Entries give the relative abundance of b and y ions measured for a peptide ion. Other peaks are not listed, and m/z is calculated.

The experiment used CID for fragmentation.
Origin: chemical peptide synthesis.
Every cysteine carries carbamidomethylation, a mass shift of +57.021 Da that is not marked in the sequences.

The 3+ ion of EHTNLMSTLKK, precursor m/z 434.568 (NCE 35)
(134.058) 1 b2++
(138.108) 1 y2++
(147.113) 9 y1
(245.173) 9 y4++
(267.109) 6 b2
(275.208) 11 y2
(288.689) 25 y5++
(298.145) 6 b5++
(354.210) 28 y6++
(368.156) 85 b3
(388.292) 14 y3
(407.182) 17 b7++
(410.752) 13 y7++
(457.705) 1 b8++
(467.773) 13 y8++
(482.199) 7 b4
(489.340) 18 y4
(514.247) 3 b9++
(518.297) 81 y9++
(576.372) 100 y5
(578.295) 49 b10++
(586.826) 20 y10++
(595.283) 46 b5
(707.412) 13 y6
(726.324) 4 b6
(813.356) 1 b7
(820.496) 1 y7
(914.404) 1 b8
(1027.488) 1 b9

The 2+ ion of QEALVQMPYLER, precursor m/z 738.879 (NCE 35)
(258.108) 4 b2
(304.162) 2 y2
(329.146) 8 b3
(417.246) 3 y3
(442.230) 9 b4
(468.734) 1 y7++
(518.268) 4 y8++
(541.298) 16 b5
(574.810) 4 y9++
(580.309) 3 y4
(610.329) 5 y10++
(669.357) 10 b6
(677.362) 75 y5
(800.397) 15 b7
(808.402) 59 y6
(897.450) 1 b8
(936.461) 100 y7
(1035.529) 50 y8
(1060.513) 1 b9
(1148.613) 12 y9
(1173.597) 2 b10
(1219.650) 13 y10
(1302.640) 3 b11
(1348.693) 1 y11

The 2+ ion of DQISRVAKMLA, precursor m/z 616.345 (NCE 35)
(203.139) 1 y2
(244.093) 10 b2
(267.159) 1 y5++
(334.180) 3 y3
(350.193) 1 b6++
(357.177) 4 b3
(394.744) 1 y7++
(438.260) 2 y8++
(444.209) 7 b4
(449.759) 7 b8++
(462.274) 7 y4
(494.802) 7 y9++
(515.279) 39 b9++
(533.312) 11 y5
(558.832) 37 y10++
(571.821) 100 b10++
(600.310) 4 b5
(632.380) 2 y6
(699.378) 9 b6
(770.416) 29 b7
(788.481) 9 y7
(875.513) 8 y8
(898.510) 25 b8
(988.597) 6 y9
(1029.551) 9 b9
(1142.635) 1 b10

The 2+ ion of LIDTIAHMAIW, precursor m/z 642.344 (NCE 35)
(205.097) 19 y1
(227.175) 2 b2
(318.181) 15 y2
(329.163) 1 y5++
(342.202) 1 b3
(364.681) 1 y6++
(389.218) 1 y3
(421.223) 1 y7++
(443.250) 2 b4
(448.239) 1 b8++
(471.747) 1 y8++
(483.758) 10 b9++
(520.259) 3 y4
(529.260) 1 y9++
(540.299) 11 b10++
(556.334) 4 b5
(627.371) 2 b6
(657.318) 3 y5
(728.355) 10 y6
(764.430) 3 b7
(841.439) 2 y7
(895.471) 3 b8
(942.487) 2 y8
(966.508) 44 b9
(1057.514) 10 y9
(1079.592) 100 b10
(1170.598) 1 y10